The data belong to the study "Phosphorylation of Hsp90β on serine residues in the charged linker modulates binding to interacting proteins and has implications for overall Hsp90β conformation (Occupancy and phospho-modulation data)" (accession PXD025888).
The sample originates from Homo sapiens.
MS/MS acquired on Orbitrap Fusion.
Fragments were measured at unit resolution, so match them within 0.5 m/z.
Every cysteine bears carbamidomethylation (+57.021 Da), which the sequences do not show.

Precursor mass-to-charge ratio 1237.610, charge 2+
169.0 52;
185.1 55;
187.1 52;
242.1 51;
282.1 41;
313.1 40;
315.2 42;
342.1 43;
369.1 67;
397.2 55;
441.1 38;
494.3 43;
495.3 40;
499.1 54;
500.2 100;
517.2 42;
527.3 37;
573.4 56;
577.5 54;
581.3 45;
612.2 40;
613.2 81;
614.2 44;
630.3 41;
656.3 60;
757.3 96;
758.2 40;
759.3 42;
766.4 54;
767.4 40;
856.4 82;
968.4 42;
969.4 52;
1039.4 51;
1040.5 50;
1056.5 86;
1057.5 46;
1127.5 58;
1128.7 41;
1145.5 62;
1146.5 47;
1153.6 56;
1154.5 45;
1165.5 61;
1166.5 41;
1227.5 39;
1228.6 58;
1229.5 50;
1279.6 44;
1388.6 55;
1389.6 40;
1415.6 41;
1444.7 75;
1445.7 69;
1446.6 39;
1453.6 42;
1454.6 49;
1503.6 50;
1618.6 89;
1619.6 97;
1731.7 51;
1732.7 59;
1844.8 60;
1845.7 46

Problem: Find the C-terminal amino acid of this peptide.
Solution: Arginine (R).

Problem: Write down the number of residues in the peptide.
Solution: Peptide length = 23 residues.

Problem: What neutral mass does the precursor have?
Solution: It is 2473.205 Da, since (m/z − 1.00728) × 2 gives that value.

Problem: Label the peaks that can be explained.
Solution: 185.1: y1+ +R(+10.01), 242.1: y2+ +G, 500.2: y4+ +EE, 656.3: y6+ +GV, 757.3: y7+ +T, 969.4: y9+ +IV, 1056.5: y10+ +S, 1127.5: y11+ +A, 1388.6: y13+ +NF, 1503.6: y14+ +D, 1618.6: y15+ +D, 1731.7: y16+ +L, 1844.8: y17+ +L, 517.2: b5+, 630.3: b6+ +I, 369.1: b4-NH3+, 612.2: b6-H2O+, 613.2: b6-NH3+, 856.4: y8+ or b8+, 1228.6: prec-H2O++, 758.2: y7+ iso1, 1057.5: y10+ iso1, 1389.6: y13+ iso1, 1619.6: y15+ iso1, 1732.7: y16+ iso1, 1845.7: y17+ iso1

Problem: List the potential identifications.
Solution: QAADMILLDDNFASIVTGVEEGR(+10.01)
Certainty: 99%
Could also be: -

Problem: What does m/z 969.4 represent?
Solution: For m/z 969.4, the assignment is y9+: the last 9 residues (IVTGVEEGR), charge 1+.

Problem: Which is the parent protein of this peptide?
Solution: Sodium/potassium-transporting ATPase subunit alpha-1 (ATP1A1, P05023), residues 744 to 766; number of other genes with the same peptide: 3.

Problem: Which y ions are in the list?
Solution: y1, y2, y4, y6, y7, y9, y10, y11, y13, y14, y15, y16 and y17.